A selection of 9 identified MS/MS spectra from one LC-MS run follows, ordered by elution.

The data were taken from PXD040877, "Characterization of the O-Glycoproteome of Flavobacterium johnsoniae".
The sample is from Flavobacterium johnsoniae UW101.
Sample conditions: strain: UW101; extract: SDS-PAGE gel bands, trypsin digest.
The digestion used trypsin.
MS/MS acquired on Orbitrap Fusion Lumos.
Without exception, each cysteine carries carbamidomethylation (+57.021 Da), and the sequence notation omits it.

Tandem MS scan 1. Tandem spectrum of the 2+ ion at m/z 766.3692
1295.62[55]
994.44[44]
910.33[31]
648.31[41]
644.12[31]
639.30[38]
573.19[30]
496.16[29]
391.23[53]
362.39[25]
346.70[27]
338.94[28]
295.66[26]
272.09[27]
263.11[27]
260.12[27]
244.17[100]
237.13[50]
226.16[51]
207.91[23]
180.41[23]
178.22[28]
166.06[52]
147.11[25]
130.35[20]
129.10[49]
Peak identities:
147.11 y1 +K
244.17 y2 +P
391.23 y3 +F
1295.62 y11
648.31 y11++
237.13 b2 +VH
994.44 b9
129.10 y1-H2O
226.16 y2-H2O
639.30 y11-H2O++
Peptide candidates:
1) VHHTFEGDAFFPK	0.90
Modified residues: none
Precursor error: -1.1 ppm
Cleavages seen: 5 of 12
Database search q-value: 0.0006
Precursor neutral mass: 1530.724 Da

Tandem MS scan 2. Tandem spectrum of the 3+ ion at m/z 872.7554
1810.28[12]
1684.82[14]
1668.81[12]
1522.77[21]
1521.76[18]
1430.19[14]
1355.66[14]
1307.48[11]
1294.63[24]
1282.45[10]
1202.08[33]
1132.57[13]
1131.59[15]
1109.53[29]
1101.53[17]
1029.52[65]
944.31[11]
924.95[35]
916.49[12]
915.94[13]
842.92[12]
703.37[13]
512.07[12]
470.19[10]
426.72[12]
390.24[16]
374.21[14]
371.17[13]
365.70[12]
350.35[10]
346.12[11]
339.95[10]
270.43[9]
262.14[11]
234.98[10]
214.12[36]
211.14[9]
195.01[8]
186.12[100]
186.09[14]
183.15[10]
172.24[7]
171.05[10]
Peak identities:
262.14 y2 +DK
390.24 y3 +K
703.37 y6 +PTD
916.49 y8 +GR
1131.59 y10 +NT
1294.63 y11 +Y
1521.76 y13 +NL
1684.82 y14 +Y
842.92 y14++
1029.52 y17++ +PIY
1109.53 y18++ +C
1202.08 y20++ +GQ
214.12 b2 +NV
915.94 y15-NH3++
186.12 a2
183.15 internal-PI-CO
186.09 internal-GQ
211.14 internal-PI
346.12 internal-GQC
371.17 internal-CPI
374.21 internal-PIY
1522.77 y13 isotope
Peptide candidates:
1) NVGQCPIYYNLYNTGRPTDKDK	0.99
Modified residues: only the fixed ones
Precursor error: +0.2 ppm
Cleavages seen: 11 of 21
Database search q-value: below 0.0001
Precursor neutral mass: 2615.244 Da

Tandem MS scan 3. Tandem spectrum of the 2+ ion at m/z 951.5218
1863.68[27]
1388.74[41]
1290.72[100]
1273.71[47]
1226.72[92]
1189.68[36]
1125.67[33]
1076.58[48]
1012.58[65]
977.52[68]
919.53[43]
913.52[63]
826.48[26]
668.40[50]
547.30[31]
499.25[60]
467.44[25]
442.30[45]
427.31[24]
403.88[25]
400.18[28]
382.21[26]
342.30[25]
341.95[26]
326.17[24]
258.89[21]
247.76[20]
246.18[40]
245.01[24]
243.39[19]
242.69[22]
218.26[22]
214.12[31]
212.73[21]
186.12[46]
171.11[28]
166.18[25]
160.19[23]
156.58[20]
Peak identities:
547.30 y4
977.52 y9
1076.58 y10 +V
1189.68 y11 +L
1290.72 y12 +T
214.12 b2 +NV
499.25 b5 +VDA
913.52 y9-CH4SO
1125.67 y11-CH4SO
1226.72 y12-CH4SO
1273.71 y12-NH3
186.12 a2
919.53 p-CH4SO++
Peptide candidates:
1) NVVDAITLVSASGKPM[Oxidation]KR	0.90
Modified residues: oxidation on M16
Precursor error: -6.0 ppm
Cleavages seen: 7 of 17
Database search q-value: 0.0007
Precursor neutral mass: 1901.029 Da

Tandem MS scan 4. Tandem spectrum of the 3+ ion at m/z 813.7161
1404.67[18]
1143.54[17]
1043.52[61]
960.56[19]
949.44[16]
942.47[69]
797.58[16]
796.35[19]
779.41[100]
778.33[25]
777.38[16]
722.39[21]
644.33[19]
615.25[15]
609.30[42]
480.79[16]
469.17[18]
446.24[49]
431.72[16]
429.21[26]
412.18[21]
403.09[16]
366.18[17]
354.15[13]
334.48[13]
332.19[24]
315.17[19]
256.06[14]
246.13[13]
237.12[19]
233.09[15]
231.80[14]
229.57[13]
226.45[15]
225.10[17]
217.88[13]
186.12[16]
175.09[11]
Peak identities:
332.19 y3 +QGK
446.24 y4 +N
609.30 y5 +Y
722.39 y6 +L
779.41 y7 +G
942.47 y8 +Y
1043.52 y9 +T
186.12 y2-H2O
315.17 y3-NH3
429.21 y4-NH3
Peptide candidates:
1) M[Oxidation]EKPNTTFASCLTYGLYNQGK	0.90
Modified residues: oxidation on M1
Precursor error: +0.8 ppm
Cleavages seen: 7 of 20
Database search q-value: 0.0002
Precursor neutral mass: 2438.126 Da

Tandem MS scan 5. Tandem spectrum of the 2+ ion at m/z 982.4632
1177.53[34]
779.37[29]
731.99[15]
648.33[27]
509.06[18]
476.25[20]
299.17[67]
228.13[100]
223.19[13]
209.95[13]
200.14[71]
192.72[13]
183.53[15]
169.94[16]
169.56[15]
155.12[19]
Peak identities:
476.25 y4
648.33 y6 +TA
228.13 b2 +NI
299.17 b3 +A
1177.53 y10-H2O
200.14 a2
Peptide candidates:
1) NIAINDQWDVM[Oxidation]TANTNK	0.90
Modified residues: oxidation on M11
Precursor error: +0.7 ppm
Cleavages seen: 4 of 16
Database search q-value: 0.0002
Precursor neutral mass: 1962.912 Da

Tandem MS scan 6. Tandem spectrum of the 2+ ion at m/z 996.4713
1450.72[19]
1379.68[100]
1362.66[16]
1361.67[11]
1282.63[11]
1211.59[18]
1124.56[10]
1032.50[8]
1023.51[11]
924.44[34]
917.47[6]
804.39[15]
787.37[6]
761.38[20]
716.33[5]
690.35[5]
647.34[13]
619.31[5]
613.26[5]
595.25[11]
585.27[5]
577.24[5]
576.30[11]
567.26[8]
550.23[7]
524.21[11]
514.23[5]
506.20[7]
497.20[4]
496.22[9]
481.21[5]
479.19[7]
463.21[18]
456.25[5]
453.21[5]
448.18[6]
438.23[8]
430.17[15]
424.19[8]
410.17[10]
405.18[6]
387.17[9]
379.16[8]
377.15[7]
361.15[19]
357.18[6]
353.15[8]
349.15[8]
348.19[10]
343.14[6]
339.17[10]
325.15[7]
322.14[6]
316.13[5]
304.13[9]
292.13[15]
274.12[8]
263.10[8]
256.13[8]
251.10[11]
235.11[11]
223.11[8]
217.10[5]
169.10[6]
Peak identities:
348.19 y3 +SNK
463.21 y4 +D
576.30 y5 +I
647.34 y6 +A
761.38 y7 +N
924.44 y8 +Y
1023.51 y9 +V
1124.56 y10 +T
1211.59 y11 +S
1282.63 y12 +A
1379.68 y13 +P
690.35 y13++
1450.72 y14 +A
292.13 b3 +SGF
379.16 b4 +S
613.26 b6 +YA
1361.67 y13-H2O
1362.66 y13-NH3
274.12 b3-H2O
361.15 b4-H2O
524.21 b5-H2O
595.25 b6-H2O
585.27 a6
169.10 internal-AP
217.10 internal-FS-H2O
223.11 internal-SY-CO
235.11 internal-FS
251.10 internal-SY
256.13 internal-PAS
304.13 internal-SYA-H2O
322.14 internal-SYA
349.15 internal-YNA
357.18 internal-PAST
456.25 internal-PASTV
619.31 internal-PASTVY
Peptide candidates:
1) SGFSYAPASTVYNAIDSNK	0.99
Modified residues: none
Precursor error: +0.4 ppm
Cleavages seen: 14 of 18
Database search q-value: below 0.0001
Precursor neutral mass: 1990.928 Da

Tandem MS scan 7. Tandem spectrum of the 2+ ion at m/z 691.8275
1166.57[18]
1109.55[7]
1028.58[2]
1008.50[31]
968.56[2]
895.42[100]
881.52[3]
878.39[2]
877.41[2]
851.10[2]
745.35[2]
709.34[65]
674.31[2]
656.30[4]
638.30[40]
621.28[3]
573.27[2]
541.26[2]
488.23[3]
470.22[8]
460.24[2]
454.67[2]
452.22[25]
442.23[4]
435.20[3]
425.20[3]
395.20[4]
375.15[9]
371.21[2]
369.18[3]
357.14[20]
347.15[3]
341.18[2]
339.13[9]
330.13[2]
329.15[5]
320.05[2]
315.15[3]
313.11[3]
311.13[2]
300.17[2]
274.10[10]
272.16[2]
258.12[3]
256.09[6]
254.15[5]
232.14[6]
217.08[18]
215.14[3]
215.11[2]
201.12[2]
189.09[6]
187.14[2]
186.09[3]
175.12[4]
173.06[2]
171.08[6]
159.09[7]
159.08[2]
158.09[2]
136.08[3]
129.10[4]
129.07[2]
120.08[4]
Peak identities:
175.12 y1 +R
232.14 y2 +G
395.20 y3 +Y
452.22 y4 +G
638.30 y5 +W
709.34 y6 +A
895.42 y7 +W
1008.50 y8 +L
1109.55 y9 +T
1166.57 y10 +G
217.08 b2 +TD
274.10 b3 +G
375.15 b4 +T
488.23 b5 +L
674.31 b6 +W
745.35 b7 +A
158.09 y1-NH3
215.11 y2-NH3
435.20 y4-NH3
621.28 y5-NH3
878.39 y7-NH3
256.09 b3-H2O
357.14 b4-H2O
470.22 b5-H2O
656.30 b6-H2O
189.09 a2
347.15 a4
460.24 a5
159.08 internal-GT
173.06 internal-DG
187.14 internal-TL-CO
215.14 internal-TL
254.15 internal-GTL-H2O
258.12 internal-WA
272.16 internal-GTL
300.17 internal-LW
315.15 internal-AWG
371.21 internal-LWA
136.08 imm. Y
159.09 imm. W
Peptide candidates:
1) TDGTLWAWGYGR	0.99
Modified residues: none
Precursor error: -0.8 ppm
Cleavages seen: 10 of 11
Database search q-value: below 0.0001
Precursor neutral mass: 1381.640 Da

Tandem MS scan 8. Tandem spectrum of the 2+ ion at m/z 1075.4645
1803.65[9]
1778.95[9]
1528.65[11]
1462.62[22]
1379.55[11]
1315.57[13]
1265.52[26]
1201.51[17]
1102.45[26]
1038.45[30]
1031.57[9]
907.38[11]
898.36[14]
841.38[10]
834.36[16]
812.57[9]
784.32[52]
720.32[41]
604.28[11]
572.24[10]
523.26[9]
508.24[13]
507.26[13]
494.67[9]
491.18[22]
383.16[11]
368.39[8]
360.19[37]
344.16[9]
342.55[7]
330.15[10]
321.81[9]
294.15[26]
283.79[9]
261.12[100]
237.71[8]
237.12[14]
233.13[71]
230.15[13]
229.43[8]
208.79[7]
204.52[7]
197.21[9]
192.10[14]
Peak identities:
294.15 y2 +M[Oxidation]K
572.24 y4 +YD
784.32 y6 +PD
898.36 y7 +N
1102.45 y9 +GF
1265.52 y10 +Y
1379.55 y11 +N
230.15 y2-CH4SO
508.24 y4-CH4SO
720.32 y6-CH4SO
834.36 y7-CH4SO
1038.45 y9-CH4SO
1201.51 y10-CH4SO
1315.57 y11-CH4SO
1462.62 y12-CH4SO
344.16 b3-H2O
237.12 a2
360.19 internal-PYV
491.18 internal-PDYD
507.26 internal-PYVF
Peptide candidates:
1) YTPYVFNYGFNPDYDM[Oxidation]K	0.90
Modified residues: oxidation on M16
Precursor error: +0.3 ppm
Cleavages seen: 7 of 16
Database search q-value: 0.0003
Precursor neutral mass: 2148.914 Da

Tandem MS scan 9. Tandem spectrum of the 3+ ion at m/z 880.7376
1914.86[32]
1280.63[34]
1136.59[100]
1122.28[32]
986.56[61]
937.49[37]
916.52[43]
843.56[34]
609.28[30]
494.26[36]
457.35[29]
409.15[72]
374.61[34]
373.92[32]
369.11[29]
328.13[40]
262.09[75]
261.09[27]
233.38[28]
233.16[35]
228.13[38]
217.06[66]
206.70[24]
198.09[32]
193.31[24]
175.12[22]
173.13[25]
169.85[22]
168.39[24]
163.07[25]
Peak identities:
494.26 y4
609.28 y5 +D
937.49 y8 +SIK
1136.59 y10 +AQ
262.09 b2 +M[Oxidation]N
409.15 b3 +F
198.09 b2-CH4SO
Peptide candidates:
1) M[Oxidation]NFEYNETQSMIAQSIKDFAEK	0.90
Modified residues: oxidation on M1
Precursor error: +1.0 ppm
Cleavages seen: 6 of 21
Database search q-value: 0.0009
Precursor neutral mass: 2639.191 Da